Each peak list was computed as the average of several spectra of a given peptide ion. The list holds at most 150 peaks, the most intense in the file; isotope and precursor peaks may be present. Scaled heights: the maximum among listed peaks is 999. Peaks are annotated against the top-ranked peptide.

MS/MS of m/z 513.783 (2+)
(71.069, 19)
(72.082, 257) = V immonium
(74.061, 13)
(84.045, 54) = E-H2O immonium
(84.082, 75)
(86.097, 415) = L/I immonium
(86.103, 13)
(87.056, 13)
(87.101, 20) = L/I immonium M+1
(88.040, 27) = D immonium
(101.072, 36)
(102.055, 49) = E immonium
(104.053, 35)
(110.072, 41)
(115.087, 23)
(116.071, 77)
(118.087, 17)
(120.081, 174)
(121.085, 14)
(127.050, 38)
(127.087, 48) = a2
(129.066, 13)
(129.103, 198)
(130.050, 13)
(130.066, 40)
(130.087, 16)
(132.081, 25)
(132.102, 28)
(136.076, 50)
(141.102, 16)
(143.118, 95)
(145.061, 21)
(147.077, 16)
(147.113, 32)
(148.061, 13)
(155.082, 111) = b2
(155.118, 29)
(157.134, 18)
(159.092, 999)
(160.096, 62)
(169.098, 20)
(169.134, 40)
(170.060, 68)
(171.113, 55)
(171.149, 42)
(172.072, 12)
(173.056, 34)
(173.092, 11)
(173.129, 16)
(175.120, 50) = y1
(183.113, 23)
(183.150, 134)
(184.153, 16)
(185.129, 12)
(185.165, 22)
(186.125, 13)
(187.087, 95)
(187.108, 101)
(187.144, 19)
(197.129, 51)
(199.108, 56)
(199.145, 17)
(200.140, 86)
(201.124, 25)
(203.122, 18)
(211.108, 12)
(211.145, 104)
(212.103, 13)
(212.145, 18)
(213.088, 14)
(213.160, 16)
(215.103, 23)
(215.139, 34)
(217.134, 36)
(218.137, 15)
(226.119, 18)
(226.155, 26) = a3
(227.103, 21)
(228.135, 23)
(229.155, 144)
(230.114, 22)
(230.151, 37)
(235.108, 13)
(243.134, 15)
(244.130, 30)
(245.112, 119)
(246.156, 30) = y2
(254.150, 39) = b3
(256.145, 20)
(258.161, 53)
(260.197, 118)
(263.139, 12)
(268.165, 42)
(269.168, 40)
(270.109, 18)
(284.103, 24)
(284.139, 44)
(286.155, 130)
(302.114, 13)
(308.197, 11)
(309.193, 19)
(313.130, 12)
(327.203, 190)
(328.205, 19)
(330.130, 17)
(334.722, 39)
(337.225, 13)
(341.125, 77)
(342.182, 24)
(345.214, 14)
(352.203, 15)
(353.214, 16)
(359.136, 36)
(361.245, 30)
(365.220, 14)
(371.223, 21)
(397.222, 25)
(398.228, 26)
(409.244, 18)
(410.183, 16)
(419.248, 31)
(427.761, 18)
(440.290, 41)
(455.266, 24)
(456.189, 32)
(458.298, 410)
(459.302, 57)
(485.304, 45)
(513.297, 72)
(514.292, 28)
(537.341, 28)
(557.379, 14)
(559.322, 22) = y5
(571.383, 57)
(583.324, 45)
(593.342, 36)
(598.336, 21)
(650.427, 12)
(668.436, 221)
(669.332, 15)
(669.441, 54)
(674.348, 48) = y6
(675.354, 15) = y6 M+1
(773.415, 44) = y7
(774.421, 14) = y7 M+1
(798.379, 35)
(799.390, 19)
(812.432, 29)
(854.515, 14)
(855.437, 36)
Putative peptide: GPVVDAIEAR
Estimated confidence: very strong, 99%
Modified residues: none; Monoisotopic mass: 1025.5506 Da; Protein match: Phosphomannomutase (manB, P24175); Location: 183-192; Protein's organism: Escherichia coli; Order not shown by the fragments: G1-P2, A6-E8

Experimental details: The specimen is from Escherichia coli. Fragmentation: HCD.